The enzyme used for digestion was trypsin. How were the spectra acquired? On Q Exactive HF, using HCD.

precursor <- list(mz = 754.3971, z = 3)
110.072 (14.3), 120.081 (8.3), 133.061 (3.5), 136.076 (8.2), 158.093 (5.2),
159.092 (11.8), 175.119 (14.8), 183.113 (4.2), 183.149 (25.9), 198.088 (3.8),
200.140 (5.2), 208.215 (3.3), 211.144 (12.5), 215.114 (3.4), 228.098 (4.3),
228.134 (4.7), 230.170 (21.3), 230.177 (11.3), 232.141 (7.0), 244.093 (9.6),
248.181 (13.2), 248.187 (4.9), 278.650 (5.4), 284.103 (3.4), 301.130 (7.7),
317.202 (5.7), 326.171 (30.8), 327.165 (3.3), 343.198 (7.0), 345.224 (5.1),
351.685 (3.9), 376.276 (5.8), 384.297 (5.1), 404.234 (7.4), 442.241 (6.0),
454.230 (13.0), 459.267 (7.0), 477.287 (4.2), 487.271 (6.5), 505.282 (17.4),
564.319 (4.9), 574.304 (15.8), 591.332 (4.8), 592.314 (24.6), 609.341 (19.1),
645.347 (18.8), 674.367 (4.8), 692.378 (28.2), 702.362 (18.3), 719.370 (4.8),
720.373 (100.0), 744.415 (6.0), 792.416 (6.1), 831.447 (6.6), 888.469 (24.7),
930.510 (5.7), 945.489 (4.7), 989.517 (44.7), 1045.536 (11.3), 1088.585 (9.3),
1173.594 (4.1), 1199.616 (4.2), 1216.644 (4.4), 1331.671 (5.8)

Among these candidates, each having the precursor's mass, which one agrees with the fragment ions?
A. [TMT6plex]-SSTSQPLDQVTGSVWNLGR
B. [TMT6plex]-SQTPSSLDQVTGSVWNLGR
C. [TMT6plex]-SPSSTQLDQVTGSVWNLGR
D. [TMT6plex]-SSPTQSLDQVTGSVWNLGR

A. Matched ions (b and y): 20 for A, 16 for B, 16 for C and 17 for D.

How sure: 99%
What each peak is: {"y1": 175.119, "y2": 232.141, "y3": 345.224, "y4": 459.267, "y5": 645.347, "y6": 744.415, "y7": 831.447, "y8": 888.469, "y9": 989.517, "y10": 1088.585, "y11": 1216.644, "y12": 1331.671, "b1": 317.202, "b2": 404.234, "b3": 505.282, "b4": 592.314, "b5": 720.373, "b7": 930.510, "b8": 1045.536, "b9": 1173.594, "y1-NH3": 158.093, "y2-NH3": 215.114, "y4-NH3": 442.241, "y11-NH3": 1199.616, "b3-H2O": 487.271, "b4-H2O": 574.304, "b5-H2O": 702.362, "a3": 477.287, "a4": 564.319, "a5": 692.378, "int(PL-CO)": 183.149, "int(QV-CO)": 200.140, "int(PL)": 211.144, "int(QV)": 228.134, "int(DQ)": 244.093, "int(WN)": 301.130, "int(PLD)": 326.171, "int(QPLD)": 454.230, "imm. W": 159.092, "cleaved tag": 230.170}